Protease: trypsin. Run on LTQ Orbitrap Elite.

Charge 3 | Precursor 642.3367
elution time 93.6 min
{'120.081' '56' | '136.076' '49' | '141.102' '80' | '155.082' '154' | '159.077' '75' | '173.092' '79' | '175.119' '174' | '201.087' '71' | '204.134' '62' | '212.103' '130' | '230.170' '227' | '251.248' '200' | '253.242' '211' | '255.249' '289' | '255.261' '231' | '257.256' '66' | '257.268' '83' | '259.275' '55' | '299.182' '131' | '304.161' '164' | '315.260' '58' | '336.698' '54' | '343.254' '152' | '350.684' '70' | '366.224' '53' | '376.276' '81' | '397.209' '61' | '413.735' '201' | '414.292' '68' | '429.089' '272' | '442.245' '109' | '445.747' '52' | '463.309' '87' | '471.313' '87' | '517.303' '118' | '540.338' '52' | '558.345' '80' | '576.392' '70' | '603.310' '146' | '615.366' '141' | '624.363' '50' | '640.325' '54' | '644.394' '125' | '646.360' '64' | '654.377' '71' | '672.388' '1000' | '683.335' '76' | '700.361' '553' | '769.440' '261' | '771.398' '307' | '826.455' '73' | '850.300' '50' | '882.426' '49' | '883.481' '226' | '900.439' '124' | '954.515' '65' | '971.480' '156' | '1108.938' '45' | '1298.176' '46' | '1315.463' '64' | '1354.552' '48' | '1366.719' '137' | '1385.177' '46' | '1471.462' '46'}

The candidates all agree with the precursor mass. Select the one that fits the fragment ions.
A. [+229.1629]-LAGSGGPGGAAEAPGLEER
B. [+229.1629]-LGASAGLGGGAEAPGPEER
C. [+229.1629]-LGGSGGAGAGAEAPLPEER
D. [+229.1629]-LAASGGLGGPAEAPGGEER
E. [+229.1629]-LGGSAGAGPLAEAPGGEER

A
How many b and y ions match? 18 for A, 5 for B, 3 for C, 4 for D and 5 for E.

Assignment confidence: confident
Ions assigned:
175.12,y(1)
304.16,y(2)
603.31,y(5)
700.36,y(6)
350.68,y(6)++
771.40,y(7)
900.44,y(8)
971.48,y(9)
343.25,b(1)
414.29,b(2)
471.31,b(3)
558.35,b(4)
615.37,b(5)
672.39,b(6)
769.44,b(7)
826.46,b(8)
883.48,b(9)
954.52,b(10)
683.34,y(6)-NH3
882.43,y(8)-H2O
540.34,b(4)-H2O
654.38,b(6)-H2O
315.26,a(1)
644.39,a(6)
155.08,GP internal
173.09,AE-CO internal
201.09,AE internal
212.10,GGP internal
397.21,PGLE internal
230.17,intact tag